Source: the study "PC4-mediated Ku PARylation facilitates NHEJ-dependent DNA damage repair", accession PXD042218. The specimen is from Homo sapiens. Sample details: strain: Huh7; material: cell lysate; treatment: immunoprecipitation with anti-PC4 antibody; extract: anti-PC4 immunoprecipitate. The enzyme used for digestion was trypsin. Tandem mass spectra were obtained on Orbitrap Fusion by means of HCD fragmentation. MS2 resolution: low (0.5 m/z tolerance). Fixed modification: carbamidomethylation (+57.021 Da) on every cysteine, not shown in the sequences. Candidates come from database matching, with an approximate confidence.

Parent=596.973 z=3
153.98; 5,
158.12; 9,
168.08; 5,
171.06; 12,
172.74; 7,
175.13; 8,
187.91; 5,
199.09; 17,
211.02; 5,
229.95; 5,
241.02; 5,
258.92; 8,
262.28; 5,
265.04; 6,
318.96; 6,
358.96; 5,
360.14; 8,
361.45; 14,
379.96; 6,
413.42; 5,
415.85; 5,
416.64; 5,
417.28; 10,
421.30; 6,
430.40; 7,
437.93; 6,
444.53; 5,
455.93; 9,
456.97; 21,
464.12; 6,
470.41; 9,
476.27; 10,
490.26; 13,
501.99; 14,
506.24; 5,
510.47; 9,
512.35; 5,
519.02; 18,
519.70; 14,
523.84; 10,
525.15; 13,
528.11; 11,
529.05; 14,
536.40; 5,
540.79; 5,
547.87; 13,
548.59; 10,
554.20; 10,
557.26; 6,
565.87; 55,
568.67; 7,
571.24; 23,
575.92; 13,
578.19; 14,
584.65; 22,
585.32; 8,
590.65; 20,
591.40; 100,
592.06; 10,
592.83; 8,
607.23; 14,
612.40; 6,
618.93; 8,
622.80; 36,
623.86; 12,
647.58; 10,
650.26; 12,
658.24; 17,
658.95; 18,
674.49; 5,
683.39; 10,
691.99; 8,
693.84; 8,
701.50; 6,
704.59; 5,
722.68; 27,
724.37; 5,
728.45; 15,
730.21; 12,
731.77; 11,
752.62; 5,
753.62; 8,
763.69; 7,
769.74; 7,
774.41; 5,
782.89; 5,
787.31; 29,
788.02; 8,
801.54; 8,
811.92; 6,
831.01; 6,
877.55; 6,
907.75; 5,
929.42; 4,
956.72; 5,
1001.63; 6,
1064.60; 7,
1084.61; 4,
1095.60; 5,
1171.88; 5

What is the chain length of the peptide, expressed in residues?
Length: 15 residues.

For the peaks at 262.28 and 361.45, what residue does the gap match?
gap=99.17; residue=valine (V); residue mass=99.07

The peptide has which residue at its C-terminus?
Arginine, R.

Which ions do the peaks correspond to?
y1 +R 175.13, y2 +S 262.28, y3 +V 361.45, y4 +E 490.26, y7(2+) +RLD 437.93, y8(2+) +K 501.99, y9(2+) +Q 565.87, y10(2+) +L 622.80, y11(2+) +A 658.24, y12(2+) +E 722.68, y13(3+) +E 525.15, y14(3+) +S 554.20, b7 787.31, b9(2+) +KR 536.40, b11(2+) +LD 650.26, y1-NH3 158.12, b2-H2O 199.09, parent-H2O(3+) 591.40

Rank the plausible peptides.
  ESEEALQKRLDEVSR [99%]

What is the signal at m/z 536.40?
The ion b9(2+) gives the peak at m/z 536.40; it corresponds to the first 9 residues (ESEEALQKR), charge 2+.

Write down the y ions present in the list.
y1, y2, y3, y4, y7, y8, y9, y10, y11, y12, y13 and y14.

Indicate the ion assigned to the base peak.
m/z 591.40, ion parent-H2O(3+), the whole peptide after loss of water.

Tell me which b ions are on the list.
b7, b9 and b11.